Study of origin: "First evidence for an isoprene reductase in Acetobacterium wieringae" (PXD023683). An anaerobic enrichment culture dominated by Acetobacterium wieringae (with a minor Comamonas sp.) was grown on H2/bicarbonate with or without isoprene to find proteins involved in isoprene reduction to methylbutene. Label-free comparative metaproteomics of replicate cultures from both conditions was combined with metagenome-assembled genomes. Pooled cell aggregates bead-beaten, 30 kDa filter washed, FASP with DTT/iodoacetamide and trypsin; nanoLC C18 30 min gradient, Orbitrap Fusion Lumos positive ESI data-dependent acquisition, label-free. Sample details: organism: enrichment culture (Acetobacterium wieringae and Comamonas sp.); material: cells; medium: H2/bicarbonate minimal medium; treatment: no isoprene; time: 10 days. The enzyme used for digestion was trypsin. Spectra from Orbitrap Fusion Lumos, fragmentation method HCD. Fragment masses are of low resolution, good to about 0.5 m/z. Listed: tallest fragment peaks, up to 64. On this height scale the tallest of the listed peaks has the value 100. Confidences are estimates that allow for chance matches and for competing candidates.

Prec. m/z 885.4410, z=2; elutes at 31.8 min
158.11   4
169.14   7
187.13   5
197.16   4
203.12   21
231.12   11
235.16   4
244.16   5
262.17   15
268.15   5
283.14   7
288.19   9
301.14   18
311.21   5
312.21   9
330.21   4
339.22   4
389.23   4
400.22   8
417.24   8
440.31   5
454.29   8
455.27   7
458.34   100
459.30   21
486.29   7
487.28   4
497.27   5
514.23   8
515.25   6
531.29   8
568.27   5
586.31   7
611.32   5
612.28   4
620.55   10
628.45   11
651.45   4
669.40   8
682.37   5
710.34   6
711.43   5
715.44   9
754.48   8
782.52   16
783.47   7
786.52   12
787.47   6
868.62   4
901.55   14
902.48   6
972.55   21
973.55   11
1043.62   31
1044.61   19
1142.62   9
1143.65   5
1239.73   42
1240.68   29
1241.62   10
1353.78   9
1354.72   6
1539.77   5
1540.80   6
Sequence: MVGENPVAADASGIPVDK (confidence 99%)
Modifications: none
Chemical formula: C75H124N20O27S
Neutral mass: 1768.867 Da
Order taken from the database: M1-V2, P6-V7, S12-I14, P15-V16, D17-K18
Explained peaks: a2 = 203.12 | b2 = 231.12 | y2-H2O = 244.16 | y2 = 262.17 | b3 = 288.19 | a4 = 389.23 | b4-NH3 = 400.22 | b4 = 417.24 | y4-H2O = 440.31 | y4 = 458.34 | y4 M+1 = 459.30 | b5-NH3 = 514.23 | b5 = 531.29 | y13^2+ = 620.55 | y6 or b6 = 628.45 | b7-NH3 = 710.34 | y7 = 715.44 | y8 = 786.52 | y8 M+1 = 787.47 | y9 = 901.55 | y9 M+1 = 902.48 | y10 = 972.55 | y10 M+1 = 973.55 | y11 = 1043.62 | y11 M+1 = 1044.61 | b12 or y12 = 1142.62 | y13 = 1239.73 | y13 M+1 = 1240.68 | y14 = 1353.78 | y14 M+1 = 1354.72 | y16 = 1539.77 | y16 M+1 = 1540.80